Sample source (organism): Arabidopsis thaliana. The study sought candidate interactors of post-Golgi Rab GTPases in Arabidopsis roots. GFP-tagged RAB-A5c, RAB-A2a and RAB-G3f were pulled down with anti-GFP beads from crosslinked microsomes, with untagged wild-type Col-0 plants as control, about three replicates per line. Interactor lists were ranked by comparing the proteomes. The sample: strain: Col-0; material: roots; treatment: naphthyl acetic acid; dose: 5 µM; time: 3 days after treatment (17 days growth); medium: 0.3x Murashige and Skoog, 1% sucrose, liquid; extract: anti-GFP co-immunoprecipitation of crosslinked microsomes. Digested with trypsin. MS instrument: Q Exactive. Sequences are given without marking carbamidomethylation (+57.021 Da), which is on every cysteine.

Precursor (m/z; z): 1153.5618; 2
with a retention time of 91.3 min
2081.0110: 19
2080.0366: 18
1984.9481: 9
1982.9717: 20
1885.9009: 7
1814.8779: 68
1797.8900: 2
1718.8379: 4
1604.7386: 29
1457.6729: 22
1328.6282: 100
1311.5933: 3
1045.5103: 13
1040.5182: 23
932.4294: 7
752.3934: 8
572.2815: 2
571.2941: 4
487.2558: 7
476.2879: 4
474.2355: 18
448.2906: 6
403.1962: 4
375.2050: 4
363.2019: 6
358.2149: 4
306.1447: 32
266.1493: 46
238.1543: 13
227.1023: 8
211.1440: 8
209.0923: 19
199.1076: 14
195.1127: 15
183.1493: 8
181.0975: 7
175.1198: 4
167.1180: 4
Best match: EPPPAPLFEPGELSSWSFYR, probability 99%
Modified residues: none
Chemical formula: C110H152N24O31
Calculated mass: 2305.1055 Da
Stretches of unproven order: E1-P2, P6-L7, P10-E12, S14-W16, S17-Y19
Identified fragments: {"PP-CO internal": 167.1180, "y1": 175.1198, "PL-CO internal": 183.1493, "PP internal": 195.1127, "a2": 199.1076, "b2-H2O": 209.0923, "PL internal": 211.1440, "b2": 227.1023, "PPA internal": 266.1493, "b3-H2O": 306.1447, "PLF internal": 358.2149, "PPPA internal": 363.2019, "b4-H2O": 403.1962, "b5-H2O": 474.2355, "PPAPL internal": 476.2879, "PLFE internal": 487.2558, "b6-H2O": 571.2941, "y4": 572.2815, "y7": 932.4294, "y18 2+": 1040.5182, "y8": 1045.5103, "y11-NH3": 1311.5933, "y11": 1328.6282, "y12": 1457.6729, "y13": 1604.7386, "y15": 1814.8779, "y16": 1885.9009, "y17": 1982.9717, "y18": 2080.0366}